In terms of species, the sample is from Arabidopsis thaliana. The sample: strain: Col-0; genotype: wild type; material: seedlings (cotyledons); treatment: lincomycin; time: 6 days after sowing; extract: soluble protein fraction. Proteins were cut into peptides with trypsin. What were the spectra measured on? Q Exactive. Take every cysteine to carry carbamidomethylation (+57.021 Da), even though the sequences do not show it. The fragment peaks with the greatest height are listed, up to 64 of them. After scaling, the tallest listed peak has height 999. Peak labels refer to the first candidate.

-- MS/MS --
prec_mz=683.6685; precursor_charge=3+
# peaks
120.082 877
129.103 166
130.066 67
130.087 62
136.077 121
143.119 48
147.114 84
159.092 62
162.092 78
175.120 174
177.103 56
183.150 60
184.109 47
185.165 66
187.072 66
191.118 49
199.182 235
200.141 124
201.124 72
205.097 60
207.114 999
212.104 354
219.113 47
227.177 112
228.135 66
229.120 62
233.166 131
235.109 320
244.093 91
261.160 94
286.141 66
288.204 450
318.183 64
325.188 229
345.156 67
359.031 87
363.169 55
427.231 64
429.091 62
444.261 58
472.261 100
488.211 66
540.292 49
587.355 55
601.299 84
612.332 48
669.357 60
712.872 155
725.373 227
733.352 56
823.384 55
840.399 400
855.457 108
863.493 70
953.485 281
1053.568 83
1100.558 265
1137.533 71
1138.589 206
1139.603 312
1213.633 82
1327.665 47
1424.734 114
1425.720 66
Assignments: {"immonium F": 120.082, "y1": 175.120, "internal GF-28": 177.103, "internal PN-28": 184.109, "internal AD": 187.072, "internal FA-28": 191.118, "internal NL-28": 200.141, "internal IN(deam)-28": 201.124, "internal GF": 205.097, "a2": 207.114, "internal PN": 212.104, "internal FA": 219.113, "internal NL": 228.135, "internal IN(deam)": 229.120, "internal LF-28": 233.166, "b2": 235.109, "internal ADG": 244.093, "internal LF": 261.160, "y2": 288.204, "internal PNL": 325.188, "internal FPNL": 472.261, "y4": 540.292, "y12^2": 712.872, "y6": 725.373, "y7": 840.399, "y8": 953.485, "y9": 1100.558, "y10": 1213.633, "y12": 1424.734}
Putative IDs:
#1 SFADGFPNLFIN(deam)NAHDIR (prob. 98%)
Modifications: deamidation on N12
Calculated monoisotopic mass: 2047.9752 Da
Matched intensity: 66%
Backbone bonds with an ion: 10 of 17
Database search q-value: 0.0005
Taxon: Arabidopsis thaliana
Order not shown by the fragments: S1-F2, A3-F6, P7-N8, N13-A14, H15-D16